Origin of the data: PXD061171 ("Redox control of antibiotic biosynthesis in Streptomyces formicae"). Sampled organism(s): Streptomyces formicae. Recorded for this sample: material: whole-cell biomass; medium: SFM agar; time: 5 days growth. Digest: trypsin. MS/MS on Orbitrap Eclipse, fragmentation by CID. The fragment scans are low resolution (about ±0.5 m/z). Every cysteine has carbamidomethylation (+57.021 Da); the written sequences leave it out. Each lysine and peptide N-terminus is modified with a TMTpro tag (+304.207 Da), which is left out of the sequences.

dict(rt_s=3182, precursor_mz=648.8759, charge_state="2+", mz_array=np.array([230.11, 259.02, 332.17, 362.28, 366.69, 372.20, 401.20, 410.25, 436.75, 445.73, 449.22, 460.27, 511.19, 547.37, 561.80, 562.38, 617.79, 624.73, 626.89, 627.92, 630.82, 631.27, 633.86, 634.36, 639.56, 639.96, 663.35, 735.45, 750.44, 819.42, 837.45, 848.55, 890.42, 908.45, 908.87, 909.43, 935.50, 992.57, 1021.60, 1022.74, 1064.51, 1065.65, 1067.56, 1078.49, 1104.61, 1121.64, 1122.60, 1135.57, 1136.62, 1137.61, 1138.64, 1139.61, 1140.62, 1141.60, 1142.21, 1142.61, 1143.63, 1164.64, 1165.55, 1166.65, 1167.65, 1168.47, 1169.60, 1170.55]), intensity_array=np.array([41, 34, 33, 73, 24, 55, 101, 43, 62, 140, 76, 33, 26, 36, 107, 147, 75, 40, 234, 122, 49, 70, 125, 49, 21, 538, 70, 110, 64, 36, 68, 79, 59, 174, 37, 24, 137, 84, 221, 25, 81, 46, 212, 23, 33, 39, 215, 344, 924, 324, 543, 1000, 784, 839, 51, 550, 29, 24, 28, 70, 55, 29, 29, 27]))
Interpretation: GSLTSSALTR
ID confidence: 99%
Alternatives: n/a
Modifications: only the fixed ones
Chemical formula: C48[13C]7H98N14[15N]2O19
Precursor mass error: +0.2 ppm
Bond coverage: 9 of 9
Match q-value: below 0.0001
From protein: N-carbamoylputrescine amidase (KY5_6137c, A0A291QI86)
Residues: 4-13
Organism: Streptomyces formicae
Residues the ladder does not order: none
Explained peaks:
  460.27 y4
  547.37 y5
  634.36 y6
  735.45 y7
  848.55 y8
  935.50 y9
  362.28 b1
  449.22 b2
  562.38 b3
  663.35 b4
  750.44 b5
  837.45 b6
  908.45 b7
  1021.60 b8
  1122.60 b9
  372.20 y3-NH3
  819.42 b6-H2O
  890.42 b7-H2O
  1104.61 b9-H2O
  639.96 precursor-H2O^2
  1022.74 b8 13C